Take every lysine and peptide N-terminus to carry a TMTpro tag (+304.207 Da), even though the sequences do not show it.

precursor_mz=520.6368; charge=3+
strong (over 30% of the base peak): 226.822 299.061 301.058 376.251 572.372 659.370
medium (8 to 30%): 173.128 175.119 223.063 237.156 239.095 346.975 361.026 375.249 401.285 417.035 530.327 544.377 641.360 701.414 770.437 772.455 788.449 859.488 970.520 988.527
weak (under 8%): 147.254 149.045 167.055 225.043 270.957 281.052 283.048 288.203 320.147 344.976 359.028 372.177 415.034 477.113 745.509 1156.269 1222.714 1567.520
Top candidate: APVESLEELIR
Confidence: very high, 99%
Modifications: only the fixed ones
Molecular formula: C63[13C]7H119N15[15N]2O22
Theoretical neutral mass: 1558.8891 Da
Precursor mass error: -0.3 ppm
Bond coverage: 9 of 10
Source protein: Endonuclease III (nth, Q6MQ89)
Residues: 79-89
Measured neutral mass: 1558.889 Da
Residues whose order the peaks leave open: P2-V3
Peaks accounted for: y1 at 175.12, y2 at 288.20, y3 at 401.29, y4 at 530.33, y5 at 659.37, y6 at 772.46, y7 at 859.49, y8 at 988.53, b1 at 376.25, b3 at 572.37, b4 at 701.41, b5 at 788.45, y5-H2O at 641.36, y8-H2O at 970.52, b5-H2O at 770.44, a3 at 544.38, int. LEE at 372.18

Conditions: Sample species: Bdellovibrio bacteriovorus HD100. Sample conditions: strain: HD100 and K-12 MG1655; material: cell pellet; genotype: wild type; medium: Ca/HEPES buffer. Enzymatic digestion was performed using trypsin. Acquired on Orbitrap Fusion Lumos.